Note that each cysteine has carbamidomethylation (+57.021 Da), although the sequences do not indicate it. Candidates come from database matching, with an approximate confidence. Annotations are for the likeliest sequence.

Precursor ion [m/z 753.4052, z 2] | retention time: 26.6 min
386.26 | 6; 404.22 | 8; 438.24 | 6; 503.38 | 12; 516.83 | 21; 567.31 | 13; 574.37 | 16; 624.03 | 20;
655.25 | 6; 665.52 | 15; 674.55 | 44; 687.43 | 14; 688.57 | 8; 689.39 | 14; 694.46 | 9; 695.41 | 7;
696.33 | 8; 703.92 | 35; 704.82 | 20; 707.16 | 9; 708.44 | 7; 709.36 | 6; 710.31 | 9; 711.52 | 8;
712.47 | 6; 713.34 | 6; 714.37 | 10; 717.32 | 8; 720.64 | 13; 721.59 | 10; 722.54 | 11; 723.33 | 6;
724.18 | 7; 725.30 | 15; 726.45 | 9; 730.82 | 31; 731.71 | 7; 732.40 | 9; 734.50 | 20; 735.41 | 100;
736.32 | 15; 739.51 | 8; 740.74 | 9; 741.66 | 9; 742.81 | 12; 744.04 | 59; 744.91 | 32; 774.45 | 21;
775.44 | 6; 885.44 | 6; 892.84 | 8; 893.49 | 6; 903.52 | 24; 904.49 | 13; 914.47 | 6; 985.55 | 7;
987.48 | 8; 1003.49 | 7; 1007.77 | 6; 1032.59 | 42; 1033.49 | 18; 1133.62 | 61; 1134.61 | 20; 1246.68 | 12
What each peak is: y3 (404.22); y4 (503.38); y5 (574.37); y6 (687.43); y7 (774.45); y8 (903.52); y9 (1032.59); y9 2+ (516.83); y10 (1133.62); y10 2+ (567.31); y11 (1246.68); y11 2+ (624.03); y12 2+ (674.55); b7 (732.40); b10 (1003.49); y3-H2O (386.26); y8-H2O (885.44); b7-H2O (714.37); b9-H2O (914.47); b10-H2O (985.55); prec-H2O 2+ (744.04); y6 isotope (688.57); y7 isotope (775.44); y8 isotope (904.49); y9 isotope (1033.49); y10 isotope (1134.61)
Leading candidate: SATLTEESLAVEKK
ID confidence: 99%
Could also be: none in contention
Modified residues: none
Theoretical neutral mass: 1504.7985 Da
Precursor error: -1.7 ppm
Share of listed intensity explained: 48%
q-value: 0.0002
Source protein: Uncharacterized protein (CHLRE_06g278255v5, A0A2K3DPC8)
Position in protein: 354-367
Residues whose order the peaks leave open: S1-A2, E12-K14

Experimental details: The sample was taken from Chlamydomonas reinhardtii. Protease used: trypsin. The fragmentation method was CID. Fragment m/z values are accurate only to about 0.5.